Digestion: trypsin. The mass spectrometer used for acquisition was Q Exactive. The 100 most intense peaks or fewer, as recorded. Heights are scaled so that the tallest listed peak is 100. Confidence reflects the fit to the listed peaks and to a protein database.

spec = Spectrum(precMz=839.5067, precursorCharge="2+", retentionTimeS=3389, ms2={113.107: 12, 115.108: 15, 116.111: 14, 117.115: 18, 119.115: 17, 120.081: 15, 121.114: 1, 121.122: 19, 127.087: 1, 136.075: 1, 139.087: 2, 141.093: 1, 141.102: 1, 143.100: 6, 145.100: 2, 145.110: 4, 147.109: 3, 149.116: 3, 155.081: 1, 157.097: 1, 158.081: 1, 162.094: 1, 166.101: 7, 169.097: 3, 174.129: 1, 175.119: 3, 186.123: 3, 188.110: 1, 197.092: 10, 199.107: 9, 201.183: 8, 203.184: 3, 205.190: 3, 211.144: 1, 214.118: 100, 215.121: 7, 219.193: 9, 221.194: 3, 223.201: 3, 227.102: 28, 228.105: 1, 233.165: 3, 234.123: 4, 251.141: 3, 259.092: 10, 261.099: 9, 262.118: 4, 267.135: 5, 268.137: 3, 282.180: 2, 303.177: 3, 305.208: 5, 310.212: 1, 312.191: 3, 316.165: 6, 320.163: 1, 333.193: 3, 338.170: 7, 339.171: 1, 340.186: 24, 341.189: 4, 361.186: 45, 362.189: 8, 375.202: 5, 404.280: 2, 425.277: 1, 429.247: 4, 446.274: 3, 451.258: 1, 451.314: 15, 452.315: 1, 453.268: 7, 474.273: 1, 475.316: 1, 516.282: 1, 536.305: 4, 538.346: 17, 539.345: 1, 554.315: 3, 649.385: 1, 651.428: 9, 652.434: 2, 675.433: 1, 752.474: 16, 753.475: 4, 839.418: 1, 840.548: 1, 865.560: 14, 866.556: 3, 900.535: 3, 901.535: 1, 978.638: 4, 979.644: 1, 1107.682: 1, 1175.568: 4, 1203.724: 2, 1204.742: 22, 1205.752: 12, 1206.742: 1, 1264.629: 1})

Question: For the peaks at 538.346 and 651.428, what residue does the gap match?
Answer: The residue mass of leucine or isoleucine (L/I) is 113.084, which matches the gap of 113.082.

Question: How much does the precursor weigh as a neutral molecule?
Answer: Subtract 1.00728 from the m/z and multiply the result by 2: 1676.999 Da.

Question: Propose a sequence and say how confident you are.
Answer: VNFLPEIITLSK[+304.2054] - near certain

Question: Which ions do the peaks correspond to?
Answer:
214.12 → b2+
361.19 → b3+
227.10 → int(PE)
340.19 → int(LPE)
1204.74 → y8+
121.12 → tag reporter
117.12 → tag reporter
538.35 → y2+
119.12 → tag reporter
752.47 → y4+
451.31 → y1+
115.11 → tag reporter
116.11 → tag reporter
865.56 → y5+
113.11 → tag reporter
1205.75 → y8+ isotope
197.09 → b2-NH3+
651.43 → y3+
199.11 → int(PE-CO)
362.19 → b3+ isotope
215.12 → b2+ isotope
453.27 → int(LPEI)
305.21 → whole tag
375.20 → int(NFL)
753.48 → y4+ isotope
234.12 → int(NF-CO)
262.12 → int(NF)
341.19 → int(LPE) isotope
978.64 → y6+
446.27 → a4+
186.12 → a2+
866.56 → y5+ isotope
333.19 → a3+
554.32 → int(PEIIT)
652.43 → y3+ isotope
539.35 → y2+ isotope
1107.68 → y7+
211.14 → int(LP)
452.32 → y1+ isotope
979.64 → y6+ isotope
474.27 → b4+
121.11 → tag reporter
228.11 → int(PE) isotope

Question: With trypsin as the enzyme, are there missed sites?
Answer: None were missed.

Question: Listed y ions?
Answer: y1, y2, y3, y4, y5, y6, y7 and y8.